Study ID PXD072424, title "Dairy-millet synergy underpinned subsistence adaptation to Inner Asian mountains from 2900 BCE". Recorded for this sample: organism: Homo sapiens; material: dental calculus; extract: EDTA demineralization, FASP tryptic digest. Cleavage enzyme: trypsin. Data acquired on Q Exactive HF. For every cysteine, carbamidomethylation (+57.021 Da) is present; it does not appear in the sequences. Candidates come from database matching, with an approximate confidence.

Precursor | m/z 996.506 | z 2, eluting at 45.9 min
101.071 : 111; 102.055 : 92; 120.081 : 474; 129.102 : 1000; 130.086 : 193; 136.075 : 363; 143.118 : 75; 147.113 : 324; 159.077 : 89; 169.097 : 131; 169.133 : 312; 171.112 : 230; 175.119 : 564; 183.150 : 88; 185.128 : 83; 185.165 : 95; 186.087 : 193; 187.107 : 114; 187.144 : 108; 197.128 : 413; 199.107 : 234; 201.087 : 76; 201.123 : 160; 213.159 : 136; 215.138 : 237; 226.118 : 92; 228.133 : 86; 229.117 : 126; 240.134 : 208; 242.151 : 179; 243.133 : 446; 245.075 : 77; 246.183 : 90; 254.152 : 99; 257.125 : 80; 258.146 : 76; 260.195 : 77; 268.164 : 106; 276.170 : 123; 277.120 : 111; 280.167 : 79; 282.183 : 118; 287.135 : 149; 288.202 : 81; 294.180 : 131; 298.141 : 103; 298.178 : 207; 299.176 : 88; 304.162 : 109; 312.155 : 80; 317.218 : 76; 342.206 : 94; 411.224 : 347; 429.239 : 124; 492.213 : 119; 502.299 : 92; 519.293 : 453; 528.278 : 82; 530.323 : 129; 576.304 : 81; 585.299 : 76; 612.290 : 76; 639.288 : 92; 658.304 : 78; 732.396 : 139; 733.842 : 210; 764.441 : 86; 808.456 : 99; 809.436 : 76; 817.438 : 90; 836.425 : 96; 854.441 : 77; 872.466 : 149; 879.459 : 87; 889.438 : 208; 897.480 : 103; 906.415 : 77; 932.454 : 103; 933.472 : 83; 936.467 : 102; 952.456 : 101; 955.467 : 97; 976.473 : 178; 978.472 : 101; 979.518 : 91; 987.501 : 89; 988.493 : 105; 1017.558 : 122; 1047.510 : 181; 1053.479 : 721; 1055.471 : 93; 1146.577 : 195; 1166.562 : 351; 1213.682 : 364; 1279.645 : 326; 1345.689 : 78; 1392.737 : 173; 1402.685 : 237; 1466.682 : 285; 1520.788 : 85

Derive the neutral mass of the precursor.
It comes to 1990.997 Da, via (m/z − 1.00728) × 2.

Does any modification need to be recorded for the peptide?
No modifications to list.

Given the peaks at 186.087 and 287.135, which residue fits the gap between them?
The two peaks differ by 101.048; this matches threonine (T), residue mass 101.048.

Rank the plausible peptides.
GQTGQQLLIGCYQQLER
P(correct): 0.99

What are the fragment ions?
Imm-Q (101.071), Imm-E (102.055), Imm-Y (136.075), y1 (175.119), b2 (186.087), b3 (287.135), y2 (304.162), y4-NH3 (528.278), y6 (836.425), b10-NH3 (979.518), prec-H2O^2 (987.501), y8 (1053.479), y9 (1166.562), y10 (1279.645), y11 (1392.737), y12 (1520.788)

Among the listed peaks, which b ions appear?
b2 and b3.

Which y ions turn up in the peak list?
y1, y2, y6, y8, y9, y10, y11 and y12.

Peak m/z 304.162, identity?
m/z 304.162 = y2; the last 2 residues (ER), charge 1+.